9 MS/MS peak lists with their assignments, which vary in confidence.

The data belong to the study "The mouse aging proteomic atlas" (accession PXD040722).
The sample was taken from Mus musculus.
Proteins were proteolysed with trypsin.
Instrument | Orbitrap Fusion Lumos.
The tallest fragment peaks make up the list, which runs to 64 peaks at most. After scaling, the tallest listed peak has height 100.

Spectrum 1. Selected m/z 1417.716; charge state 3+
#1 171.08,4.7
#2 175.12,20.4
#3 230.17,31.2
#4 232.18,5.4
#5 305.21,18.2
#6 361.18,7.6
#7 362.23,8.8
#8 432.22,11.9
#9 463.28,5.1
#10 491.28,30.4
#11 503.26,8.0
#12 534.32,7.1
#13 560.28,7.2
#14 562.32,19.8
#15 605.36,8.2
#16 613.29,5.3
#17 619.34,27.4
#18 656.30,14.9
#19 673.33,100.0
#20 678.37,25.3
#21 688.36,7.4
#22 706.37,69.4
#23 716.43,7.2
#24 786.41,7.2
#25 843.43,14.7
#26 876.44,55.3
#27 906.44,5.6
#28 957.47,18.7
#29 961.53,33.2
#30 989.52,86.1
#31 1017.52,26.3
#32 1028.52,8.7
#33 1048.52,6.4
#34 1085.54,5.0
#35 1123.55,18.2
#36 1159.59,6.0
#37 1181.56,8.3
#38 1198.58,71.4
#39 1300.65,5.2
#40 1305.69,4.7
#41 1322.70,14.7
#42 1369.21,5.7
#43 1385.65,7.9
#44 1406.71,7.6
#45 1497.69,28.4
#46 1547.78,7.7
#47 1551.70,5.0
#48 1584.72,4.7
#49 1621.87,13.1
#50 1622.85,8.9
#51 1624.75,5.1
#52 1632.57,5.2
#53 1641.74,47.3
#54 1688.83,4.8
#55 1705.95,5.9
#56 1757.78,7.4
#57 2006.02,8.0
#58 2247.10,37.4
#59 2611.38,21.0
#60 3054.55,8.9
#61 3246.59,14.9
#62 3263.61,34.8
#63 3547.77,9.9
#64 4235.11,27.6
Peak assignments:
- y1 +R, 175.12
- y3 +GE, 361.18
- y4 +A, 432.22
- y5 +A, 503.26
- y6 +G, 560.28
- y7 +P(ox), 673.33
- y8 +L, 786.41
- y9 +G, 843.43
- y10 +N, 957.47
- y11 +A, 1028.52
- y13 +P(ox)G, 1198.58
- y16 +P(ox)GE, 1497.69
- y17 +S, 1584.72
- y18 +G, 1641.74
- y21^2 +GK(tmtpro)D, 1123.55
- b1 +(tmtpro)-G, 362.23
- b2 +E, 491.28
- b3 +A, 562.32
- b4 +G, 619.34
- b5 +S, 706.37
- b7 +P(ox)G, 876.44
- b8 +I, 989.52
- b10 +P(ox)G, 1159.59
- b15, 2006.02
- b18^2 +GK(tmtpro)D, 1305.69
- y7-NH3, 656.30
- b5-H2O, 688.36
- b20-NH3^2, 1369.21
- a2, 463.28
- a3, 534.32
- a5, 678.37
- a8, 961.53
- internal-P(ox)G, 171.08
- internal-DGK(tmtpro), 605.36
- internal-P(ox)GP(ox)K(tmtpro), 716.43
- whole tag, 305.21
Proposed peptide: (tmtpro)-GEAGSP(ox)GIP(ox)GP(ox)K(tmtpro)GEDGK(tmtpro)DGSP(ox)GEP(ox)GANGLP(ox)GAAGER
Match confidence: 75%
Could also be: none of these, 25%

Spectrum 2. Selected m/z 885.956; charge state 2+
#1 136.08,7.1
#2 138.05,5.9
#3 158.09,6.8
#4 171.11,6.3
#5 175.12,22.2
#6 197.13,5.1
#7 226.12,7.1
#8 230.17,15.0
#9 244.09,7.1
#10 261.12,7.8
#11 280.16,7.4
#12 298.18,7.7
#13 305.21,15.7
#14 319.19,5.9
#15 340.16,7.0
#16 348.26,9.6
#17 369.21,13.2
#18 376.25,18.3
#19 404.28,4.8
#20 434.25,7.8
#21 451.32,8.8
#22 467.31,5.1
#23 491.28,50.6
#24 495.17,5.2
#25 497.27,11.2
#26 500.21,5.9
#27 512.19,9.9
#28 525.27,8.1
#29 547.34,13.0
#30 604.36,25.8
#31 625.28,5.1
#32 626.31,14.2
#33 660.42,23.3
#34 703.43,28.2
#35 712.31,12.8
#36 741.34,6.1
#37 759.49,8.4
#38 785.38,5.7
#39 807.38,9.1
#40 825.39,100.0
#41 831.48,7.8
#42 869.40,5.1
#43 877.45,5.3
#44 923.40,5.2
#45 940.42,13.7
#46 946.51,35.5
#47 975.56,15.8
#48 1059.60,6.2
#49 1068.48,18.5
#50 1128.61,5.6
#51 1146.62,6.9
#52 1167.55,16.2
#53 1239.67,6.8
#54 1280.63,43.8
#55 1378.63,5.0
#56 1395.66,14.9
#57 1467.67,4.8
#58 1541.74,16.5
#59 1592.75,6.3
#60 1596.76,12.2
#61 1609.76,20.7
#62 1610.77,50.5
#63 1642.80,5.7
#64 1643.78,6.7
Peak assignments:
- y1 +R, 175.12
- y4 +STC[+45.9877], 512.19
- y5 +I, 625.28
- y6 +S, 712.31
- y7 +L, 825.39
- y8 +D, 940.42
- y9 +Q, 1068.48
- y10 +V, 1167.55
- y11 +L, 1280.63
- y12 +D, 1395.66
- b1 +[+304.2071]-A, 376.25
- b2 +D, 491.28
- b3 +L, 604.36
- b4 +V, 703.43
- b5 +Q, 831.48
- b6 +D, 946.51
- b7 +L, 1059.60
- b8 +S, 1146.62
- y1-NH3, 158.09
- y4-NH3, 495.17
- y7-H2O, 807.38
- y8-NH3, 923.40
- y12-NH3, 1378.63
- b8-H2O, 1128.61
- a1, 348.26
- internal-QD, 244.09
- whole tag, 305.21
Proposed peptide: [+304.2071]-ADLVQDLSISTC[+45.9877]R
Match confidence: 90%

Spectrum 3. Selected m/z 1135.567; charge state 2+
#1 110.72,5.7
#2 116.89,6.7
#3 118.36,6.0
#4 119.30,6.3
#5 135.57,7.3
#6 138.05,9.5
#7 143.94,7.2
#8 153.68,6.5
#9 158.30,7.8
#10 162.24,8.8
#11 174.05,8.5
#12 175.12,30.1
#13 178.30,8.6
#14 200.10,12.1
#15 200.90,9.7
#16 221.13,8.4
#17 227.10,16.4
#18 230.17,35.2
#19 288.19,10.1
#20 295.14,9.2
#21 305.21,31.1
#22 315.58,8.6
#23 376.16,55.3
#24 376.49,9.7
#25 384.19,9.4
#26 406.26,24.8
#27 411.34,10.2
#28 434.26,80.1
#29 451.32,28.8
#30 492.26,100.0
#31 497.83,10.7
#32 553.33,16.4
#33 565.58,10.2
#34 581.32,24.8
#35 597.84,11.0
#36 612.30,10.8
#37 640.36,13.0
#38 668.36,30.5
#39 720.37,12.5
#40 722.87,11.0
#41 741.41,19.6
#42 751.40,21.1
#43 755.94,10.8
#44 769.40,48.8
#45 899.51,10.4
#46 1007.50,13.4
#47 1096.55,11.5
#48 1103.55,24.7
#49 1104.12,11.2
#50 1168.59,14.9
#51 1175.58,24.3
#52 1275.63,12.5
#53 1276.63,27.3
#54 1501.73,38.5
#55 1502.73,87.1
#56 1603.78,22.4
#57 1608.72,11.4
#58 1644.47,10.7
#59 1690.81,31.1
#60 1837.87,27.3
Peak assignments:
- y1 +R, 175.12
- y3 +VW(diox), 492.26
- y5 +LD, 720.37
- y9, 1103.55
- y11 +TA, 1275.63
- y13 +PE, 1501.73
- b1 +(tmtpro)-E, 434.26
- b2 +F, 581.32
- b3 +S, 668.36
- b4 +T, 769.40
- b7 +PET, 1096.55
- y2-NH3, 376.16
- b4-H2O, 751.40
- a1, 406.26
- a2, 553.33
- a3, 640.36
- a4, 741.41
- internal-QA, 200.10
- internal-PE, 227.10
- internal-APSQ, 384.19
- internal-PSQALD, 612.30
- whole tag, 305.21
Proposed peptide: (tmtpro)-EFSTPETAPSQALDVW(diox)R
Match confidence: 90%
Share of listed intensity explained: 53%; Backbone bonds with an ion: 10 of 16

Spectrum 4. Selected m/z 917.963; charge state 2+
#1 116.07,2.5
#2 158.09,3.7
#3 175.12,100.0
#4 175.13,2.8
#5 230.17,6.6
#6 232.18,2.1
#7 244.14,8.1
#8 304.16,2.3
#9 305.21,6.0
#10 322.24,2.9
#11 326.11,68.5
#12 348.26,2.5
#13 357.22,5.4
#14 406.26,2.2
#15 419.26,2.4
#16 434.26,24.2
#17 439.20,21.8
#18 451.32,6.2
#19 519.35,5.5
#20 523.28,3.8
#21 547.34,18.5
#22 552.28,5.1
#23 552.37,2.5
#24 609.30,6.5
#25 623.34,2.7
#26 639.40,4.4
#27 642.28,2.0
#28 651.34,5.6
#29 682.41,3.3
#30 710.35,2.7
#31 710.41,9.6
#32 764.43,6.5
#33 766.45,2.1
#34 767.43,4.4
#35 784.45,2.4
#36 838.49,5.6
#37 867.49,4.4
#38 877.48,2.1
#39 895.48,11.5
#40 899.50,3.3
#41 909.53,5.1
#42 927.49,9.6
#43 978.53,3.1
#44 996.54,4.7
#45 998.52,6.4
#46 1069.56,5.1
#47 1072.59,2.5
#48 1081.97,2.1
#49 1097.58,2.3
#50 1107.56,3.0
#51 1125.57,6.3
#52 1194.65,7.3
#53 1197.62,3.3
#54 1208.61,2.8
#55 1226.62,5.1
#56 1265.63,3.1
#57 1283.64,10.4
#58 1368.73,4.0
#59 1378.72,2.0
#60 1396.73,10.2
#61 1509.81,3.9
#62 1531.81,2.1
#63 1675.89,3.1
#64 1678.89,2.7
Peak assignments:
- y1 +R, 175.12
- y2 +C[+47.9847], 326.11
- y3 +I, 439.20
- y4 +L, 552.28
- y5 +G, 609.30
- y6 +T, 710.35
- b1 +[+304.2071]-E, 434.26
- b2 +I, 547.34
- b3 +Y, 710.41
- b4 +G, 767.43
- b5 +Q, 895.48
- b6 +T, 996.54
- b7 +E, 1125.57
- b8 +T, 1226.62
- b9 +G, 1283.64
- b10 +L, 1396.73
- b11 +I, 1509.81
- y1-NH3, 158.09
- b5-H2O, 877.48
- b6-H2O, 978.53
- b7-H2O, 1107.56
- b8-H2O, 1208.61
- b9-H2O, 1265.63
- b10-H2O, 1378.72
- a1, 406.26
- a2, 519.35
- a3, 682.41
- a5, 867.49
- a7, 1097.58
- a10, 1368.73
- whole tag, 305.21
Proposed peptide: [+304.2071]-EIYGQTETGLIC[+47.9847]R
Match confidence: 40%
Could also be: none of these, 60%

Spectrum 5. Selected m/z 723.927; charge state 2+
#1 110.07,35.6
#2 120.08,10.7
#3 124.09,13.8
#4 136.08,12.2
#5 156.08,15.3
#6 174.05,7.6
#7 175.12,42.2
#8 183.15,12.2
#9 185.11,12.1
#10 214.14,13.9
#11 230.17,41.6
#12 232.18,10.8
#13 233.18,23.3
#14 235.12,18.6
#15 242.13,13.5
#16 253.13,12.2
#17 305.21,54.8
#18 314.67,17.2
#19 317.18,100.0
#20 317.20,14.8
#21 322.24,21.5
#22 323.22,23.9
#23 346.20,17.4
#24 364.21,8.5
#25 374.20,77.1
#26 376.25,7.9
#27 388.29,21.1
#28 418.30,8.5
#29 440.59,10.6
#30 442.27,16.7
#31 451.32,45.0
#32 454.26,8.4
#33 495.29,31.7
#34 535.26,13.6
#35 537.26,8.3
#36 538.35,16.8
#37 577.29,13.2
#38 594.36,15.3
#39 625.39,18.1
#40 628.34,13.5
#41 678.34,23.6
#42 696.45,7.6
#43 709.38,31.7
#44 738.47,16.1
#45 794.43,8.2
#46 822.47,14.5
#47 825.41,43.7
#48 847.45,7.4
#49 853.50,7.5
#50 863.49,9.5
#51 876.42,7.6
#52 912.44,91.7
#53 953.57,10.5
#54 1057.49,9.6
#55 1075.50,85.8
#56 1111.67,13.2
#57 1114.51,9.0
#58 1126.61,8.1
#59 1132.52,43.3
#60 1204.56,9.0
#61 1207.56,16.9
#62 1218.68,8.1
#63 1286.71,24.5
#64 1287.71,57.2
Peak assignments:
- y1 +K(tmtpro), 451.32
- y2 +S, 538.35
- y3 +S, 625.39
- y4 +L, 738.47
- y5 +D, 853.50
- b1 +(tmtpro)-W(kyn), 495.29
- b2 +V, 594.36
- b3 +D, 709.38
- b4 +L, 822.47
- whole tag, 305.21
Proposed peptide: (tmtpro)-W(kyn)VDLSSK(tmtpro)
Match confidence: 40%
Could also be: none of these, 60%

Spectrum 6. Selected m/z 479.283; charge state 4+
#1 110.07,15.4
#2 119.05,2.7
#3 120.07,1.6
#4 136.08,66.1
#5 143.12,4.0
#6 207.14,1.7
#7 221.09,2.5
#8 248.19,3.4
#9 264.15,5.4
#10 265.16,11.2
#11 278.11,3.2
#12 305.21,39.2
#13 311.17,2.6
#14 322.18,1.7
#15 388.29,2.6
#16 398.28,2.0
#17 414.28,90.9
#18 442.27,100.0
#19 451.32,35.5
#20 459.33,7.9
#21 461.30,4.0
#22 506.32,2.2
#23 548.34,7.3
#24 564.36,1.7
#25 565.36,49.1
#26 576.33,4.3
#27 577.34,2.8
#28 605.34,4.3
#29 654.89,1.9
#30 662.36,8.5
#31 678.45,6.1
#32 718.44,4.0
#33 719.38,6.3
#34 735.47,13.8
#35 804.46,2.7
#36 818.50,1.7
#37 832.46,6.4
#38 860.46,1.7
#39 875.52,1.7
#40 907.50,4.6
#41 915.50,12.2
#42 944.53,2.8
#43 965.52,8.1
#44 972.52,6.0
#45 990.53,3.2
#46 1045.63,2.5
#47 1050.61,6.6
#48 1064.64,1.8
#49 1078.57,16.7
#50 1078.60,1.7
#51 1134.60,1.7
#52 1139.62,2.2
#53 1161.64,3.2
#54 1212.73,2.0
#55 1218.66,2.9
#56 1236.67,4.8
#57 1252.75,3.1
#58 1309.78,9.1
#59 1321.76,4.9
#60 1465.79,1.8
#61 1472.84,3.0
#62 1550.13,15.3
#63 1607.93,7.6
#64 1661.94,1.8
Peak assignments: none made
Proposed peptide: unknown

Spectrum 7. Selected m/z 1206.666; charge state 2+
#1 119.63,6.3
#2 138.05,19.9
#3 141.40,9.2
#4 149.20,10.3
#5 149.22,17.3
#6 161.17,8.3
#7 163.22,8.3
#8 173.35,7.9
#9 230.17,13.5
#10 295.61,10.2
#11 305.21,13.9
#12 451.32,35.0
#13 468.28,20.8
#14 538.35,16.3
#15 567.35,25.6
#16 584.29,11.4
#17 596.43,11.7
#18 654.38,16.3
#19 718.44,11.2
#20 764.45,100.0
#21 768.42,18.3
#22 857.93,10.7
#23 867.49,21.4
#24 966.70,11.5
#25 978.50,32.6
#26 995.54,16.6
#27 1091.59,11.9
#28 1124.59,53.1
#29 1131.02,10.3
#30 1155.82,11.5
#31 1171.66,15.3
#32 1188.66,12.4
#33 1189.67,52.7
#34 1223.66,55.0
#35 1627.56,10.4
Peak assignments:
- y1 +K(tmtpro), 451.32
- y2 +S, 538.35
- y4 +PE, 764.45
- y8, 1189.67
- b1 +(tmtpro)-Y, 468.28
- b2 +V, 567.35
- b3 +S, 654.38
- b5 +GG, 768.42
- b6 +V, 867.49
- b7 +Q, 995.54
- b8 +E, 1124.59
- b9 +V, 1223.66
- y8-H2O, 1171.66
- whole tag, 305.21
Proposed peptide: (tmtpro)-YVSGGVQEVPLSQPESK(tmtpro)
Match confidence: 99%
Share of listed intensity explained: 64%; Backbone bonds with an ion: 11 of 16

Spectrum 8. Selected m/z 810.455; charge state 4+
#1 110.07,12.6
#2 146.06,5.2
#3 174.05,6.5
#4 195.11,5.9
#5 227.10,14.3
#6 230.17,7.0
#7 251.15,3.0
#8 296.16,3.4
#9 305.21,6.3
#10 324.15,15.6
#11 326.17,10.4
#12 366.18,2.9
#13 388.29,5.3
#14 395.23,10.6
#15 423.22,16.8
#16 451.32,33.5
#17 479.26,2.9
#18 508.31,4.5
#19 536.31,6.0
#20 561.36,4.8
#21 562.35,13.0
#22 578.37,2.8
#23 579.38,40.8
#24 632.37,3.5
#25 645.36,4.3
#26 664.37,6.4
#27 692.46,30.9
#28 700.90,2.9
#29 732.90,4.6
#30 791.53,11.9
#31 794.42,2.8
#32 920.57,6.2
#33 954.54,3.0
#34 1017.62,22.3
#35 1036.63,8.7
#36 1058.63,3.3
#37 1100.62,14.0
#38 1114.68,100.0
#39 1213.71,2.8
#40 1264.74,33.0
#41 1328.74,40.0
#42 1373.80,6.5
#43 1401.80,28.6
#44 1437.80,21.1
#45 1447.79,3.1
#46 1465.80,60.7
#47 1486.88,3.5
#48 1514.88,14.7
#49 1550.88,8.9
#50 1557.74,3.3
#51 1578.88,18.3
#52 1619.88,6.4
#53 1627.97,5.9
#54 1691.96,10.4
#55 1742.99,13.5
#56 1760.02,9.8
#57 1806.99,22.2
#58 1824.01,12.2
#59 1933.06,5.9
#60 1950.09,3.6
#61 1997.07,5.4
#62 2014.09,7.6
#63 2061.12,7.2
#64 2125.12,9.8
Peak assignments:
- y1 +K(tmtpro), 451.32
- y2 +Q, 579.38
- y3 +I, 692.46
- y4 +V, 791.53
- y5 +E, 920.57
- y6 +P, 1017.62
- y7 +P, 1114.68
- b4, 1100.62
- b5 +I, 1213.71
- b6 +D, 1328.74
- b7 +H, 1465.80
- b8 +I, 1578.88
- b9 +L, 1691.96
- b10 +D, 1806.99
- b11 +W(kyn), 1997.07
- b12 +Q, 2125.12
- y2-H2O, 561.36
- y2-NH3, 562.35
- b4-CH4SO, 1036.63
- b6-CH4SO, 1264.74
- b7-CH4SO, 1401.80
- b7-H2O, 1447.79
- b8-CH4SO, 1514.88
- b9-CH4SO, 1627.97
- b10-CH4SO, 1742.99
- b11-CH4SO, 1933.06
- b12-CH4SO, 2061.12
- a7, 1437.80
- a8, 1550.88
- internal-PP, 195.11
- internal-PE, 227.10
- internal-HI, 251.15
- internal-PPE, 324.15
- internal-PEV, 326.17
- internal-IDH, 366.18
- internal-PPEV, 423.22
- internal-IDHI, 479.26
- internal-PPEVI, 536.31
- internal-PPEVIQ, 664.37
- immonium H, 110.07
- whole tag, 305.21
Proposed peptide: (tmtpro)-K(tmtpro)TM(ox)DIDHILDW(kyn)QPPEVIQK(tmtpro)
Match confidence: 90%
Share of listed intensity explained: 85%; Backbone bonds with an ion: 15 of 18

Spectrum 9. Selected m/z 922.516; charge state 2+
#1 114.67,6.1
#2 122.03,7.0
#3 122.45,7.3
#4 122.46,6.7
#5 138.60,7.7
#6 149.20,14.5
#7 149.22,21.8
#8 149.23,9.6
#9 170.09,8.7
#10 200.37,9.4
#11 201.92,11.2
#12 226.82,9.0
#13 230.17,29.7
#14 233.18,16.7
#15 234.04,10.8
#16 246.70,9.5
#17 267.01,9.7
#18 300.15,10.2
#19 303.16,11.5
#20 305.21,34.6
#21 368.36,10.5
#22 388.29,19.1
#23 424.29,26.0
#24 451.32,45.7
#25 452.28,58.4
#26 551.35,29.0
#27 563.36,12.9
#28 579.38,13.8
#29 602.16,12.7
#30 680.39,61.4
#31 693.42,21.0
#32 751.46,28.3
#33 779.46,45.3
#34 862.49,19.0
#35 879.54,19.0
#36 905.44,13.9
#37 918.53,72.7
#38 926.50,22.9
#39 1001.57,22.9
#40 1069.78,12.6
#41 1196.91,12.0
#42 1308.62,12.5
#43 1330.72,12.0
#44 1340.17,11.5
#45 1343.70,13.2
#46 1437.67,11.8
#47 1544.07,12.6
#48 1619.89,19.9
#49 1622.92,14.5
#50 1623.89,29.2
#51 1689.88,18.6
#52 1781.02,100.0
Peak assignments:
- y1 +K(tmtpro), 451.32
- y2 +Q, 579.38
- y3 +N, 693.42
- y5 +PQ, 918.53
- b1 +(tmtpro)-F, 452.28
- b2 +V, 551.35
- b3 +E, 680.39
- b4 +V, 779.46
- b5 +M(ox), 926.50
- y6-CH4SO, 1001.57
- b5-CH4SO, 862.49
- a1, 424.29
- a4, 751.46
- whole tag, 305.21
Proposed peptide: (tmtpro)-FVEVM(ox)PQNQK(tmtpro)
Match confidence: 99%
Share of listed intensity explained: 46%; Backbone bonds with an ion: 8 of 9